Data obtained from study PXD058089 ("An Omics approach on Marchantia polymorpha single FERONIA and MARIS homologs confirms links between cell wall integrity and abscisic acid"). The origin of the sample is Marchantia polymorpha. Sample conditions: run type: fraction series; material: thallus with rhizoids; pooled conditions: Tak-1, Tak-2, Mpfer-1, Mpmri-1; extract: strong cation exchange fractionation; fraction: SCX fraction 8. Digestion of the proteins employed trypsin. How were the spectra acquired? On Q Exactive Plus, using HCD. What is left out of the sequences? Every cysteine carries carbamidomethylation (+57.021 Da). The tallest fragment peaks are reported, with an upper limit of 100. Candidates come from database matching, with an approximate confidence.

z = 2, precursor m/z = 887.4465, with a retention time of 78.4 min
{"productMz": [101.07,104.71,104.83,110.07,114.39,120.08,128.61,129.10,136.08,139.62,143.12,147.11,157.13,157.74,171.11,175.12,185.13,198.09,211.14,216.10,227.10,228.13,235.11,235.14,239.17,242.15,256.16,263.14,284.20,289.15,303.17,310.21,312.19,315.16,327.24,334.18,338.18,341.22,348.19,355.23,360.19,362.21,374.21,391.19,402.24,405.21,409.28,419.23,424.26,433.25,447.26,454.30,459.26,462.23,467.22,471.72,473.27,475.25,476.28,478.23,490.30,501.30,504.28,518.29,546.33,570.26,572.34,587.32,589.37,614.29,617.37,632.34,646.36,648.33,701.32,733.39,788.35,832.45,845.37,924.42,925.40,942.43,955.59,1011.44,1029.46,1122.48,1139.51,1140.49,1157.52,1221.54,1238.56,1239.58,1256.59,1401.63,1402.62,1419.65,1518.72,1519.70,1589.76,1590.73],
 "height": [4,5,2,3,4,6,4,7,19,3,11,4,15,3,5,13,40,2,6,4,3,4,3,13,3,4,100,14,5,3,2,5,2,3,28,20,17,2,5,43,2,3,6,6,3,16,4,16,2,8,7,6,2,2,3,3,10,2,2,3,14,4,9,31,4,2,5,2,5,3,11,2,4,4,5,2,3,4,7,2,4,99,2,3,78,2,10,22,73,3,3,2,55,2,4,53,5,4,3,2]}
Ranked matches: {"ALAVYVQSPGSSFEYR": 0.99}
Formula: C81H120N20O25 | Theoretical neutral mass: 1772.8733 Da | Error: +2.9 ppm | Explained intensity: 82% | Bonds covered: 14 of 15 | Neutral mass: 1772.878 Da
Peak identities: imm. Q at 101.07; imm. F at 120.08; imm. Y at 136.08; int(AV-CO) at 143.12; a2 at 157.13; int(AV) at 171.11; y1 at 175.12; b2 at 185.13; int(QS-H2O) at 198.09; int(QS) at 216.10; int(VQ) at 228.13; int(SF) at 235.11; int(VY-CO) at 235.14; b3 at 256.16; int(VY) at 263.14; int(LAV) at 284.20; int(VQS) at 315.16; a4 at 327.24; int(AVY) at 334.18; y2 at 338.18; b4 at 355.23; int(VYV) at 362.21; int(AVYV) at 433.25; int(LAVY) at 447.26; y3 at 467.22; y8(2+) at 471.72; int(YVQS) at 478.23; a5 at 490.30; b5 at 518.29; y10-H2O(2+) at 570.26; a6 at 589.37; y4 at 614.29; b6 at 617.37; y5 at 701.32; y6 at 788.35; b8 at 832.45; y7 at 845.37; y8-H2O at 924.42; y8-NH3 at 925.40; y8 at 942.43; y9-H2O at 1011.44; y9 at 1029.46; y10-H2O at 1139.51; y10-NH3 at 1140.49; y10 at 1157.52; y11 at 1256.59; y12-H2O at 1401.63; y12-NH3 at 1402.62; y12 at 1419.65; y13 at 1518.72; y14 at 1589.76